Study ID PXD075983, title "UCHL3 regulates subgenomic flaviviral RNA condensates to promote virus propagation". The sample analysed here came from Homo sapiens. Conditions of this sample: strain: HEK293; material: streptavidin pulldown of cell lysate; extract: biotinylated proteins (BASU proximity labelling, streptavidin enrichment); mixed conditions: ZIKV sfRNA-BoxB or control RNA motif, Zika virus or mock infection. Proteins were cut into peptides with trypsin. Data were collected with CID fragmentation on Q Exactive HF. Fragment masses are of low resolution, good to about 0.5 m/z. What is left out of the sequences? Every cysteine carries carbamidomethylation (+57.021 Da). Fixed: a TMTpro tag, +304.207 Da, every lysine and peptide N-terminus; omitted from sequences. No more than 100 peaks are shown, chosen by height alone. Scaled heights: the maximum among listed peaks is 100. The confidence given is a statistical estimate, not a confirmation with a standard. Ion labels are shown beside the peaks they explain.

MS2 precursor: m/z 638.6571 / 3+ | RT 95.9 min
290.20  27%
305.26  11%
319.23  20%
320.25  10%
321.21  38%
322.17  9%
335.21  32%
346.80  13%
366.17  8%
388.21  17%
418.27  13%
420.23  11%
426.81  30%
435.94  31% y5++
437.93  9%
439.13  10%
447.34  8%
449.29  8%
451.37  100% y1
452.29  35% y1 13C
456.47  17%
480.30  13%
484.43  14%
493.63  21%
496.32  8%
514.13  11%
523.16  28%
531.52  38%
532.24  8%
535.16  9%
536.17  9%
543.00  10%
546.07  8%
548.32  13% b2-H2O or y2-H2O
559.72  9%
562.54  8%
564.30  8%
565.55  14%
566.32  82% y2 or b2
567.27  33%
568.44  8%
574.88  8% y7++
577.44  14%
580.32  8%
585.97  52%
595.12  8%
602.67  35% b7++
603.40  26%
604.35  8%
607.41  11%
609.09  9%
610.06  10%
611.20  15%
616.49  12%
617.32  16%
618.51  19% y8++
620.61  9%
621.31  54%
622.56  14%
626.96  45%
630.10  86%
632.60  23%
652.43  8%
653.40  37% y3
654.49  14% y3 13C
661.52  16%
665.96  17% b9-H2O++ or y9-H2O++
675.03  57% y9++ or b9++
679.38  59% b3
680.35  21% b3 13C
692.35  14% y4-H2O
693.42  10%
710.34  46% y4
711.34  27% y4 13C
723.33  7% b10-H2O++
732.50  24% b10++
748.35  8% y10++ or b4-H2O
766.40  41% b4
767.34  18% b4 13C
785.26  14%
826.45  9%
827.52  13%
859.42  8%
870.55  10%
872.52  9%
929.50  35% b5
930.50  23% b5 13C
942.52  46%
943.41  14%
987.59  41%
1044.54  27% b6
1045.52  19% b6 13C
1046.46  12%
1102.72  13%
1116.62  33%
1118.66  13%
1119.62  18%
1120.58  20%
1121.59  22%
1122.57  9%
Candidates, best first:
1. NFLSYDCGSDK [99%]
Modifications: only the fixed ones | Chemical formula: C71[13C]14H130N16[15N]4O27S | Calculated monoisotopic mass: 1912.9486 Da | Precursor mass error: +0.4 ppm | Intensity explained: 39% | Bond coverage: 7 of 10 | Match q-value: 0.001 | Protein match: UL16-binding protein 3 (ULBP3, Q9BZM4) | Residues: 61-71 | Measured neutral mass: 1912.949 Da | Order not fixed by the main ion series: N1-L3, S9-D10